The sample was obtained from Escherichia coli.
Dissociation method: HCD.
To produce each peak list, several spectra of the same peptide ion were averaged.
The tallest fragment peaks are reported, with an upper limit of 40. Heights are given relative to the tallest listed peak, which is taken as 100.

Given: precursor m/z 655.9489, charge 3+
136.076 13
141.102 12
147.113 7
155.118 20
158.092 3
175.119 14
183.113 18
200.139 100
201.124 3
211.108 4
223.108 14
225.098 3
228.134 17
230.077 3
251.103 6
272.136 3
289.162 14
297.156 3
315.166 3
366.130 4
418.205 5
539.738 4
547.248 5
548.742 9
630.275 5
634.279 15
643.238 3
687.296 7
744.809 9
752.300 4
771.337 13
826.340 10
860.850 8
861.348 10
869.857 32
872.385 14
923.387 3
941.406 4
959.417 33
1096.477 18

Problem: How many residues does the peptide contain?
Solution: 16 residues.

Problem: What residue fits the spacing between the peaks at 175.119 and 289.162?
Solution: The interval measures 114.043 and matches asparagine (N), residue mass 114.043.

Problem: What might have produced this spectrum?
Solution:
#1 NISYDNYHSTHSEENR (0.99)

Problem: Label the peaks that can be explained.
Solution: 136.076 is imm Y | 158.092 is y1-NH3 | 175.119 is y1 | 183.113 is internal IS-H2O | 200.139 is a2 | 201.124 is internal IS | 211.108 is b2-NH3 | 223.108 is internal SY-CO | 225.098 is internal HS | 228.134 is b2 | 230.077 is internal DN | 251.103 is internal SY | 272.136 is y2-NH3 | 289.162 is y2 | 297.156 is b3-H2O | 315.166 is b3 | 366.130 is internal SYD | 418.205 is y3 | 539.738 is y9-H2O²⁺ | 547.248 is y4 | 548.742 is y9²⁺ | 630.275 is y10²⁺ | 634.279 is y5 | 687.296 is y11²⁺ | 744.809 is y12²⁺ | 771.337 is y6 | 826.340 is y13²⁺ | 860.850 is y14-H2O²⁺ | 861.348 is y14-NH3²⁺ | 869.857 is y14²⁺ | 872.385 is y7 | 941.406 is y8-H2O | 959.417 is y8 | 1096.477 is y9

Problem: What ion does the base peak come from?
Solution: m/z 200.139 is due to a2, that is, the first 2 residues (NI), charge 1+, minus CO.